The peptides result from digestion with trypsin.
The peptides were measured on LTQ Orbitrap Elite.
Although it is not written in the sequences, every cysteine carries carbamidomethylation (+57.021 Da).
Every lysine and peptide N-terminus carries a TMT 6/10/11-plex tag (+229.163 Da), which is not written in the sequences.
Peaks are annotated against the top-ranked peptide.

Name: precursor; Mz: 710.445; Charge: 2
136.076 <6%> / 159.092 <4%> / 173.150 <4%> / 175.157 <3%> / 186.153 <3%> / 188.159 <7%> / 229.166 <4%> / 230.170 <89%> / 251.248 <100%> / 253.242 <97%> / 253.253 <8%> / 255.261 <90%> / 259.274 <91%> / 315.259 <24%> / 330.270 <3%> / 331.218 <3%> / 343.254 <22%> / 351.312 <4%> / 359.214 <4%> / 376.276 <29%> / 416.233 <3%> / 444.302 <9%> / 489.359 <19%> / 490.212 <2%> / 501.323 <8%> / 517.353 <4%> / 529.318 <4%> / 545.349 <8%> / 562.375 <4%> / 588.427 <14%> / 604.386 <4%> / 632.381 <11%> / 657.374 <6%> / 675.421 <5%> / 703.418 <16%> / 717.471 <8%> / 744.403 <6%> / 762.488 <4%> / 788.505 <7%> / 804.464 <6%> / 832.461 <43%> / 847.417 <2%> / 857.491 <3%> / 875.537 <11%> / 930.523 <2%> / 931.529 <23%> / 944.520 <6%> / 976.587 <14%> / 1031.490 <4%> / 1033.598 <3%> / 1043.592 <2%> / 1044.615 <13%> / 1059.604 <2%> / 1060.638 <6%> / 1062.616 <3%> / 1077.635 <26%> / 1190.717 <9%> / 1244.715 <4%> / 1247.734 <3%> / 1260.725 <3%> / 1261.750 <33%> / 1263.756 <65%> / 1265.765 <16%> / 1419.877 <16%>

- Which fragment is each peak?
  y1 +K (376.28) | y2 +L (489.36) | y3 +V (588.43) | y4 +E (717.47) | y5 +A (788.51) | y6 +S (875.54) | y7 +T (976.59) | y8 +T (1077.64) | b1 +I (343.25) | b2 +T (444.30) | b3 +T (545.35) | b4 +S (632.38) | b5 +A (703.42) | b6 +E (832.46) | b7 +V (931.53) | b8 +L (1044.62) | a1 (315.26) | a3 (517.35) | a4 (604.39) | a5 (675.42) | a6 (804.46) | precursor (1419.88) | whole tag (230.17)

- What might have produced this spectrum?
  ITTSAEVLK
Assignment confidence: very high
Alternatives: none found

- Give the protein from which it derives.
  Ubiquinol-cytochrome c reductase core subunit 2 (MGAL_10B022994, A0A8B6BL03), residues 413 to 421; number of other genes with the same peptide: 1.

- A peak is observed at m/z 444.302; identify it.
  m/z: 444.302 | Ion: b2 | Description: the first 2 residues (IT), charge 1+